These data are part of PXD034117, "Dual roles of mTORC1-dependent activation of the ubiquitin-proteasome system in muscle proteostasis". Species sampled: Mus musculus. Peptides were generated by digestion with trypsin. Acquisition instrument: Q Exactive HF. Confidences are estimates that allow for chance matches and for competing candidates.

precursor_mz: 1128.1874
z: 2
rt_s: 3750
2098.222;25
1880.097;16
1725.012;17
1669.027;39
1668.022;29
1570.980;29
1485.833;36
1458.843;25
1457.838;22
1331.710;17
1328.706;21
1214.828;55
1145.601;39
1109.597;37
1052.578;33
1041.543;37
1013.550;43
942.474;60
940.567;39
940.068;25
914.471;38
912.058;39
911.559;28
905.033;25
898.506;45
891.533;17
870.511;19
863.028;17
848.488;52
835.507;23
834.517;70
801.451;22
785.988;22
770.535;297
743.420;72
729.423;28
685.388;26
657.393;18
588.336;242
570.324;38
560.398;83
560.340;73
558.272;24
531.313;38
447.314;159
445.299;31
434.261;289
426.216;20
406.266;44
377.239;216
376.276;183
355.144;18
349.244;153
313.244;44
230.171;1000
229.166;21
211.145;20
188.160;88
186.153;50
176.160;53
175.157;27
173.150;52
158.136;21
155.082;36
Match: [TMT6plex]-FGPGPPC[Carbamidomethyl]VSK[TMT6plex]PLLAK[TMT6plex] - firm, 99%
Explained intensity: 85%
Bonds covered: 11 of 14
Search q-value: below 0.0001
Species: Mus musculus
Order not shown by the fragments: P6-C7, S9-K10, P11-L12
Marked peaks:
| m/z | ion |
|---|---|
| 376.276 | y1 |
| 447.314 | y2 |
| 560.398 | y3 |
| 770.535 | y5 |
| 1214.828 | y7 |
| 1570.980 | y10 |
| 785.988 | y10++ |
| 1668.022 | y11 |
| 834.517 | y11++ |
| 863.028 | y12++ |
| 911.559 | y13++ |
| 940.068 | y14++ |
| 377.239 | b1 |
| 434.261 | b2 |
| 531.313 | b3 |
| 588.336 | b4 |
| 685.388 | b5 |
| 942.474 | b7 |
| 1041.543 | b8 |
| 1485.833 | b10 |
| 743.420 | b10++ |
| 848.488 | b12++ |
| 905.033 | b13++ |
| 1880.097 | b14 |
| 570.324 | b4-H2O |
| 349.244 | a1 |
| 406.266 | a2 |
| 560.340 | a4 |
| 657.393 | a5 |
| 914.471 | a7 |
| 1013.550 | a8 |
| 1457.838 | a10 |
| 155.082 | internal GP |
| 211.145 | internal PL |
| 355.144 | internal PPC[Carbamidomethyl] |
| 445.299 | internal SK[TMT6plex] |
| 801.451 | internal PC[Carbamidomethyl]VSK[TMT6plex] |
| 898.506 | internal PPC[Carbamidomethyl]VSK[TMT6plex] |
| 230.171 | whole tag |
| 912.058 | y13++ M+1 |
| 940.567 | y14++ M+1 |
| 1458.843 | a10 M+1 |
| 1669.027 | y11 M+1 |